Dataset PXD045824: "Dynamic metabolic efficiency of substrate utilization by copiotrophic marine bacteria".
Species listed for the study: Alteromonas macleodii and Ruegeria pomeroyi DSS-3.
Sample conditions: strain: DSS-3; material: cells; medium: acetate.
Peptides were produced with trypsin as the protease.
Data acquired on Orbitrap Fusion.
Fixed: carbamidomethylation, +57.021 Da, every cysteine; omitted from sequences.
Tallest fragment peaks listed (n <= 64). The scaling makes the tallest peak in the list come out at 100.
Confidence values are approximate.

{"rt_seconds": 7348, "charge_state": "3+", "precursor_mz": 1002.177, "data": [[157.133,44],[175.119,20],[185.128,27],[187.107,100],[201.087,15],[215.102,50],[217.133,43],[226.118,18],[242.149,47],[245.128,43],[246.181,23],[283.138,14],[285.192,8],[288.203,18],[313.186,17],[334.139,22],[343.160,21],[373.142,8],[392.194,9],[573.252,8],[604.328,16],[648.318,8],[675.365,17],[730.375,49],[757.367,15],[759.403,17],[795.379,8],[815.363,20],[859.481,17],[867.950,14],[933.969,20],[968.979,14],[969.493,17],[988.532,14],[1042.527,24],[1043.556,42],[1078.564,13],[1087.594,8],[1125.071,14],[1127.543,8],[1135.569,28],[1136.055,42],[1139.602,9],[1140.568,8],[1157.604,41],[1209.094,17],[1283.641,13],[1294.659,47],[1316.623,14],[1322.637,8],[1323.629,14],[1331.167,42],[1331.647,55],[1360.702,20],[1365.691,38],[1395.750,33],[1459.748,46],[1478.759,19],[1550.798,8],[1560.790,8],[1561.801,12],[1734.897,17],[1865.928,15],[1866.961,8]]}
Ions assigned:
* 246.181 = y(2) +VK
* 604.328 = y(5) +KDD
* 675.365 = y(6) +A
* 859.481 = y(8) +AL
* 988.532 = y(9) +E
* 1087.594 = y(10) +V
* 1459.748 = y(13) +PQM[Oxidation]
* 730.375 = y(13)++
* 1560.790 = y(14) +T
* 185.128 = b(2) +AL
* 242.149 = b(3) +G
* 313.186 = b(4) +A
* 757.367 = b(8)
* 1331.647 = b(13)
* 1395.750 = y(13)-CH4SO
* 157.133 = a(2)
* 285.192 = a(4)
* 334.139 = internal FEG
* 1561.801 = y(14) isotope
First choice: ALGAEDSLIQFEGLTPQM[Oxidation]VEALAKDDVK, probability 99%
Modifications: oxidation on M18
Theoretical neutral mass: 3003.5111 Da
Cleavages seen: 13 of 27
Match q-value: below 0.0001
Protein match: Transcription termination/antitermination protein NusA (nusA, Q5LWL2)
Residues the ladder does not order: A1-L2, E5-L8, I9-G13, P16-M18, A21-L22, K24-D26, V27-K28
Further peaks fit a co-eluting peptide: DVQPFFGEFAMGGAAIAHNGNITNANALR, 3+, precursor 1001.82. Ions: y(1) 175.119, b(2) 215.102, y(2) 288.203, b(3) 343.160, y(7) 759.403, y(10) 1043.556, y(11) 1157.604, y(12) 1294.659, y(13) 1365.691, y(18) 1734.897, y(19) 1865.928